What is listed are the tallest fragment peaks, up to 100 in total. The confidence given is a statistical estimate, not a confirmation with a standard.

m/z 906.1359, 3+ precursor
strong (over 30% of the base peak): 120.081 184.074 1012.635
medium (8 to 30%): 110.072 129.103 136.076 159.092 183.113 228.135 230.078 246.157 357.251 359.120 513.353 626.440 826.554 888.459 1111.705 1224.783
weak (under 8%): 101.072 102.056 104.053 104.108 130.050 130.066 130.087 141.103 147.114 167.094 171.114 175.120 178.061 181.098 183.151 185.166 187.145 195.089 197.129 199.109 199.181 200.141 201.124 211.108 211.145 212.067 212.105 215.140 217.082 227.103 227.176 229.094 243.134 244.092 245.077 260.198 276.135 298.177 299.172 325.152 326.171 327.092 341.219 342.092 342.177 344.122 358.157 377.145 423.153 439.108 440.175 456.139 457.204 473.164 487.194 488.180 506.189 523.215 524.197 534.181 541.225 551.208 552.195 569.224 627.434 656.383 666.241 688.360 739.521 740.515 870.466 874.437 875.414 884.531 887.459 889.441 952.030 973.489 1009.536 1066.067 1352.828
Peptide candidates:
1. LNNDEIDSSDNFQLVWSLLRPLK [0.99]
Mods: none
Molecular formula: C121H190N32O39
Mass error: -0.3 ppm
Protein match: Chromodomain helicase (crf6-1, V5IRK0)
Organism: Neurospora crassa
Order taken from the database: L1-N2, E5-I6, S8-Q13
Interpreted peaks: y1 +K (147.11), y2 +L (260.20), y3 +P (357.25), y4 +R (513.35), y5 +L (626.44), y6 +L (739.52), y7 +S (826.55), y8 +W (1012.64), y9 +V (1111.71), y10 +L (1224.78), y16++ (952.03), y17++ +D (1009.54), b2 +LN (228.14), b3 +N (342.18), b4 +D (457.20), y1-H2O (129.10), y1-NH3 (130.09), b2-NH3 (211.11), b3-NH3 (325.15), b4-NH3 (440.18), b5-NH3 (569.22), a2 (200.14), int. QLV (341.22), int. NND (344.12), int. NDE (359.12), int. DNF (377.15), int. NNDE (473.16), imm(Q) (101.07), imm(E) (102.06), imm(F) (120.08), imm(W) (159.09)

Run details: The sample under study is from Neurospora crassa. The sample: strain: FGSC 2489; genotype: wild type; medium: Vogel's salts, pre-grown on 2% sucrose; treatment: D-xylose; dose: 2 mM; time: 2 minute. enzyme=trypsin. Tandem mass spectra were obtained on Q Exactive.